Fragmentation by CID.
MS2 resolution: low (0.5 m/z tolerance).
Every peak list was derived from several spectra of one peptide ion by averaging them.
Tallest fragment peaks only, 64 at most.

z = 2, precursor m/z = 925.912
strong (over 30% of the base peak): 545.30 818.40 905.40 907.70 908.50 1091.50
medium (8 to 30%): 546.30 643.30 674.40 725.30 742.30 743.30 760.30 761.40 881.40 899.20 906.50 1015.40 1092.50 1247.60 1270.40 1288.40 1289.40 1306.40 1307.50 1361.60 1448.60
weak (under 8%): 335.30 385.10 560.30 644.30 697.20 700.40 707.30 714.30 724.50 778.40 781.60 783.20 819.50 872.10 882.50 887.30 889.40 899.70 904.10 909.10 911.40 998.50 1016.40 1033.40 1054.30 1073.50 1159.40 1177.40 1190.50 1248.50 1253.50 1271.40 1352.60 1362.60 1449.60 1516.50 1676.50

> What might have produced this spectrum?
EC[+57.0215]LSNGVWSGSEPIC[+57.0215]R - firm, 99%

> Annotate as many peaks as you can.
m/z 1091.50: y9
m/z 545.30: y4
m/z 905.40: y8
m/z 818.40: y7
m/z 1092.50: y9 isotope
m/z 1306.40: b12
m/z 742.30: b7-18
m/z 674.40: y5
m/z 1247.60: y11
m/z 643.30: b6-18
m/z 1288.40: b12-18
m/z 906.50: y8 isotope
m/z 761.40: y6
m/z 760.30: b7
m/z 1289.40: b12-18 isotope
m/z 725.30: y13^2+
m/z 1448.60: y13
m/z 1361.60: y12
m/z 1307.50: b12 isotope
m/z 1015.40: b9-18
m/z 819.50: y7 isotope
m/z 1248.50: y11 isotope
m/z 781.60: y14^2+
m/z 335.30: y2
m/z 1190.50: y10
m/z 1033.40: b9
m/z 1449.60: y13 isotope
m/z 1177.40: b11
m/z 1159.40: b11-18
m/z 385.10: b3-18
m/z 1362.60: y12 isotope

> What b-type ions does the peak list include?
b7, b9, b11 and b12.

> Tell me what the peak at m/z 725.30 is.
The identity of the m/z 725.30 peak is y13^2+: the last 13 residues (SNGVWSGSEPICR), charge 2+.